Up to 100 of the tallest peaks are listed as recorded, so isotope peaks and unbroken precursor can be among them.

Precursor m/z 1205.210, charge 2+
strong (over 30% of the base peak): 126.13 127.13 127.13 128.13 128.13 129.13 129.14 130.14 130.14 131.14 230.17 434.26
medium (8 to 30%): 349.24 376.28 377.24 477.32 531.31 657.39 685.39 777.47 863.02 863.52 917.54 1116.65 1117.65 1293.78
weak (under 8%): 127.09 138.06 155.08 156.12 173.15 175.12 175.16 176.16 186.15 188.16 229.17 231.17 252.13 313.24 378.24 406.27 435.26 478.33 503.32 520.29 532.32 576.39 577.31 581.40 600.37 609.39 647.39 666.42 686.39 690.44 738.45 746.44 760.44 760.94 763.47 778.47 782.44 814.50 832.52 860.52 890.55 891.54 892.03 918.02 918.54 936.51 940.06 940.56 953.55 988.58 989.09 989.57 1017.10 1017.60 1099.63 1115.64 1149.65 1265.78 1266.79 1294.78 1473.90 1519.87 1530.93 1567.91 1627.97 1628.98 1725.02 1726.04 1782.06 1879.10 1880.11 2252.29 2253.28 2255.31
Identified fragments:
reporter ion: 126.13
int GP-CO: 127.09
reporter ion: 127.13
reporter ion: 127.13
reporter ion: 128.13
reporter ion: 128.13
reporter ion: 129.13
reporter ion: 129.14
reporter ion: 130.14
reporter ion: 130.14
reporter ion: 131.14
int GP: 155.08
cleaved tag: 230.17
cleaved tag+i: 231.17
int GPP: 252.13
a1: 349.24
y1: 376.28
b1: 377.24
b1+i: 378.24
a2: 406.27
b2: 434.26
b2+i: 435.26
y2: 477.32
y2+i: 478.33
a3: 503.32
b3: 531.31
b3+i: 532.32
y3: 576.39
int PPGK[TMT6plex]: 609.39
b9²⁺: 647.39
a5: 657.39
b5: 685.39
b5+i: 686.39
y4: 690.44
b11²⁺: 760.44
b11²⁺+i: 760.94
int PGPPGK[TMT6plex]: 763.47
y5: 777.47
y5+i: 778.47
b6: 782.44
y11²⁺: 814.50
y12²⁺: 863.02
y12²⁺+i: 863.52
y6: 890.55
y13²⁺: 891.54
y13²⁺+i: 892.03
b8: 936.51
y14²⁺: 940.06
y14²⁺+i: 940.56
y15²⁺: 988.58
y15²⁺+i: 989.09
y16²⁺: 1017.10
y16²⁺+i: 1017.60
y8-NH3: 1099.63
y8: 1116.65
y8+i: 1117.65
a9: 1265.78
a9+i: 1266.79
b9: 1293.78
b9+i: 1294.78
y9: 1473.90
b11: 1519.87
y10: 1530.93
y11: 1627.97
y11+i: 1628.98
y12: 1725.02
y12+i: 1726.04
y13: 1782.06
y14: 1879.10
y14+i: 1880.11
Candidates, best first:
- [TMT6plex]-FGPPGPPGK[TMT6plex]PEISNVTK[TMT6plex] (high)
Modified residues: a TMT 6/10/11-plex tag on the N-terminus, a TMT 6/10/11-plex tag on K9 and a TMT 6/10/11-plex tag on K17; Monoisotopic mass: 2408.4036 Da; Bond coverage: 15 of 16; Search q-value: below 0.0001; Source protein: Titin (Ttn, A2ASS6); Position in protein: 22358-22374; Residues the ladder does not order: P10-E11

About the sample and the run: The specimen is from Mus musculus. Conditions of this sample: material: skeletal muscle. Proteins were cut into peptides with trypsin. Instrument of acquisition: Q Exactive HF.